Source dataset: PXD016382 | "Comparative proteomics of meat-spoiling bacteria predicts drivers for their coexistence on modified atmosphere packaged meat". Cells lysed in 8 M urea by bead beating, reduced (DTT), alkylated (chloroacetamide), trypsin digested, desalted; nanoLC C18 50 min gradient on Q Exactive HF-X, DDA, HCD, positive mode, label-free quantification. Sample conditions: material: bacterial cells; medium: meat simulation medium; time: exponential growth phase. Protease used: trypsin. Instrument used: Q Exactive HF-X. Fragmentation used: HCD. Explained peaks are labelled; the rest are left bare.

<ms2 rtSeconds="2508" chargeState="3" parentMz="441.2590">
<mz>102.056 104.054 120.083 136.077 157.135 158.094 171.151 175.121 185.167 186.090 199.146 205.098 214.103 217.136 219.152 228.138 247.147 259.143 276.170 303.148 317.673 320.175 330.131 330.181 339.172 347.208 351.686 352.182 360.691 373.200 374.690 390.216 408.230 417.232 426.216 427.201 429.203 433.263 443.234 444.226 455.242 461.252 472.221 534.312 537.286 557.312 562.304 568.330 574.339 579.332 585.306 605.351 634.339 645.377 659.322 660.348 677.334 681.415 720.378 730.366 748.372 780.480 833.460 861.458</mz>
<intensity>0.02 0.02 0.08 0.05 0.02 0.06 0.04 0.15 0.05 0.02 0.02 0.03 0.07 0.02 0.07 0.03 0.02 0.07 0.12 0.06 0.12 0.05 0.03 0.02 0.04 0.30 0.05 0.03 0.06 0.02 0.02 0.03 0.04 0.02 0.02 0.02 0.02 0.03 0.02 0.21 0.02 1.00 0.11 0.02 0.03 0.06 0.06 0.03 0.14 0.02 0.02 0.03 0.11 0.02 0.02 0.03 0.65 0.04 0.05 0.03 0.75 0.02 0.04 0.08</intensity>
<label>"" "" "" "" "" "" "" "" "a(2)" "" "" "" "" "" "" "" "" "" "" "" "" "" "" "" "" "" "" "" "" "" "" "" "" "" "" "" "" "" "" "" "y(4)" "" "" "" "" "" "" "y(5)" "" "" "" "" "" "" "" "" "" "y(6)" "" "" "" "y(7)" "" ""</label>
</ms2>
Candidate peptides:
* LVDDVVIINHGK (confidence 0.90)
PTMs: none; Mass error: +11.3 ppm; Neutral mass: 1320.755 Da; Order not fixed by the main ion series: L1-V5, N9-K12